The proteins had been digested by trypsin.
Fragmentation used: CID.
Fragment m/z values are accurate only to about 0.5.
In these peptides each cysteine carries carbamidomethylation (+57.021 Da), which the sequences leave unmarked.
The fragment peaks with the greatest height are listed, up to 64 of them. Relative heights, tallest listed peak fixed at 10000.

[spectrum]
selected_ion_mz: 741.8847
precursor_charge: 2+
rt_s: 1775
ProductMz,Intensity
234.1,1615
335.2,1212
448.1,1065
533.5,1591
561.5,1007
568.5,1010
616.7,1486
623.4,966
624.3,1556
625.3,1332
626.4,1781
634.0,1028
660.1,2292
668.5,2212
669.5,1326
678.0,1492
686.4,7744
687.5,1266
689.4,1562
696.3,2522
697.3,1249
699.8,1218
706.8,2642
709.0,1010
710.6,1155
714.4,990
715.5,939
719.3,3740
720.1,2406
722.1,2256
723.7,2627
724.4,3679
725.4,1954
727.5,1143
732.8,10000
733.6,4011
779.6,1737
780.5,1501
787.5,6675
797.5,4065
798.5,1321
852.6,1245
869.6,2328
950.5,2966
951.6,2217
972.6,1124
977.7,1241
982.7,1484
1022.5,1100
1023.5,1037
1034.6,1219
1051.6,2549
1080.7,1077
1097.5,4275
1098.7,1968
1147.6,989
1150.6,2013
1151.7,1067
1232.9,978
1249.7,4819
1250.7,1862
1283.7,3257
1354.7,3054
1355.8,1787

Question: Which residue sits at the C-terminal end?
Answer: Lysine [K].

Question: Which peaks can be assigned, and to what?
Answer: {"732.8": "p-H2O(2+)", "686.4": "y6", "787.5": "y7", "1249.7": "b11", "1097.5": "y9", "797.5": "b7", "1283.7": "y11", "1354.7": "y12", "950.5": "y8", "696.3": "b6", "951.6": "y8+i", "1150.6": "b10", "1098.7": "y9+i", "1250.7": "b11+i", "1355.8": "y12+i", "234.1": "y2", "678.0": "y12(2+)", "798.5": "b7+i", "687.5": "y6+i", "697.3": "b6+i", "1022.5": "b9", "1151.7": "b10+i"}

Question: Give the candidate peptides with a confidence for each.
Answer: KAGEFYTPQQVSK
Posterior probability: 0.99
Could also be: none found

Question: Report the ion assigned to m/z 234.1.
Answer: The peak at m/z 234.1 belongs to y2, i.e. the last 2 residues (SK), charge 1+.